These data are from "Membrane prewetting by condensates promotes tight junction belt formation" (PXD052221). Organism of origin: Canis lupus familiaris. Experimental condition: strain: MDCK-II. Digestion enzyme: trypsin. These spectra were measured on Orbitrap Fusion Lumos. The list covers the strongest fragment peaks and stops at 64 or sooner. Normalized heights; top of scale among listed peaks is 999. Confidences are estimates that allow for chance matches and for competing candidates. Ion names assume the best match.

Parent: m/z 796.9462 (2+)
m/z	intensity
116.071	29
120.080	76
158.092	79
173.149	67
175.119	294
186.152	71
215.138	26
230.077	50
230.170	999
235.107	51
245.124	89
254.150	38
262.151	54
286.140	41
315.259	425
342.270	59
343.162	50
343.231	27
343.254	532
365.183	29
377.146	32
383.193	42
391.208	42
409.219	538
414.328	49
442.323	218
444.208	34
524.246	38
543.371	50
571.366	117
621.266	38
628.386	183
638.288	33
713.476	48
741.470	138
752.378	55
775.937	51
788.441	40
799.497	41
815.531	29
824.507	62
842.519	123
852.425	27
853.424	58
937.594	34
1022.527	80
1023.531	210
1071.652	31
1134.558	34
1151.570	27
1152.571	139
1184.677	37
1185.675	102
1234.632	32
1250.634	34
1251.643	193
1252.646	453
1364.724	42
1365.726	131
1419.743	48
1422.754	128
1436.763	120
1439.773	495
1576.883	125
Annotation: 175.119 y1 +R, 262.151 y2 +S, 409.219 y3 +F, 524.246 y4 +D, 638.288 y5 +N, 852.425 y7 +TI, 1022.527 y9 +GL, 1151.570 y10 +E, 1250.634 y11 +V, 343.254 b1 +[TMT6plex]-I, 442.323 b2 +V, 571.366 b3 +E, 628.386 b4 +G, 741.470 b5 +L, 842.519 b6 +T, 1184.677 b9 +IND, 158.092 y1-NH3, 245.124 y2-NH3, 391.208 y3-H2O, 621.266 y5-NH3, 824.507 b6-H2O, 937.594 b7-H2O, 315.259 a1, 414.328 a2, 543.371 a3, 713.476 a5, 215.138 internal-LT, 230.077 internal-ND, 235.107 internal-FS, 286.140 internal-VEG, 343.162 internal-IND, 377.146 internal-NDF, 444.208 internal-TIND, 120.080 imm. F, 230.170 cleaved tag
Suggested sequence: [TMT6plex]-IVEGLTINDFSR [99%]
Mods: a TMT 6/10/11-plex tag on the N-terminus
Molecular formula: C68[13C]4H118N17[15N]O22
Explained intensity: 62%
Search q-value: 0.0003
Protein: Malate dehydrogenase 1 (MDH1, A0A8I3P822)
Protein positions: 299-310
Species: Canis lupus
Observed mass: 1591.878 Da